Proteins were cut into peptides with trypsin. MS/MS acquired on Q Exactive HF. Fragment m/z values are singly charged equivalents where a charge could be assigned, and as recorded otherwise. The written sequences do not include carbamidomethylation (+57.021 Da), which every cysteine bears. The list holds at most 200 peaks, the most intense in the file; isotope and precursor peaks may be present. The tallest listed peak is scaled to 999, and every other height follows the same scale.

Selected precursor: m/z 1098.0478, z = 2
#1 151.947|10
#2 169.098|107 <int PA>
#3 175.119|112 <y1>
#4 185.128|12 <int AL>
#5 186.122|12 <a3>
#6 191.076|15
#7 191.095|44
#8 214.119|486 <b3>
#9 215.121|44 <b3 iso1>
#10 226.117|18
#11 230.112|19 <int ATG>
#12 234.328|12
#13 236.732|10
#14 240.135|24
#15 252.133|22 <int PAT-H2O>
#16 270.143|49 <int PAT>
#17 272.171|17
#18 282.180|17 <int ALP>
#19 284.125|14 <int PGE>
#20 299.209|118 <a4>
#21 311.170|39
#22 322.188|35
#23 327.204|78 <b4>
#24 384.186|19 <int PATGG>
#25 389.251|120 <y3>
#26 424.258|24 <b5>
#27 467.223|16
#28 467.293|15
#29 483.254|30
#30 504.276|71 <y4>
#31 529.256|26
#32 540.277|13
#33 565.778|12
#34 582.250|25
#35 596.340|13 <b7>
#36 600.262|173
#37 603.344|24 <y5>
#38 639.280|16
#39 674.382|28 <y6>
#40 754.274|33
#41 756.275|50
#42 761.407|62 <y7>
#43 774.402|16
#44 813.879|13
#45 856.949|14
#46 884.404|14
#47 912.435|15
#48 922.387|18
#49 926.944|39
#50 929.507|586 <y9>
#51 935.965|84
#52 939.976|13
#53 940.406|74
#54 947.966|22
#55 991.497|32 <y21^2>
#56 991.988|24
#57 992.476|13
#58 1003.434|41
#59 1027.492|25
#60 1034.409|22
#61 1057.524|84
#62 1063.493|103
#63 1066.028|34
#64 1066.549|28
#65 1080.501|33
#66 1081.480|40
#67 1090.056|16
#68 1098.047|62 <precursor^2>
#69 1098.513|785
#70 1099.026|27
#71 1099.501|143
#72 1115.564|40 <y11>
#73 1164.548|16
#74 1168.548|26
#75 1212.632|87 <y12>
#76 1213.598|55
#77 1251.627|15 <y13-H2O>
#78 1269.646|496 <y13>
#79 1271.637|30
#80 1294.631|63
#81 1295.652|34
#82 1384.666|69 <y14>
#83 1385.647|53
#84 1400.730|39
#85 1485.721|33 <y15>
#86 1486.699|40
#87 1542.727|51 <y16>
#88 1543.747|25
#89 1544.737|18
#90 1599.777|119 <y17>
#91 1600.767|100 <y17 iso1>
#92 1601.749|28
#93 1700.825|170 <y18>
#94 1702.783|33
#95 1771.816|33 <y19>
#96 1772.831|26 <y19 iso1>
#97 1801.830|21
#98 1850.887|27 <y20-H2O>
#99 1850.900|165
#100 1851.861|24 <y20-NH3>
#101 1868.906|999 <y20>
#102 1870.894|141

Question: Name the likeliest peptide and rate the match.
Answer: AAALPATGGTDGPGEPASAVDTLR (0.99)

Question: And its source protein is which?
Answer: Dimodular nonribosomal peptide synthase (dhbF7, A0ABY3YWJ3), residues 921 to 944.

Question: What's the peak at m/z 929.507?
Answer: The signal at m/z 929.507 corresponds to y9, namely the last 9 residues (PASAVDTLR), charge 1+.

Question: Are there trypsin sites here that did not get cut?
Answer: No site was missed.

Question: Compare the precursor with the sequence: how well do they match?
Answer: The calculated m/z comes out at 1098.0506, for an error of -2.5 ppm.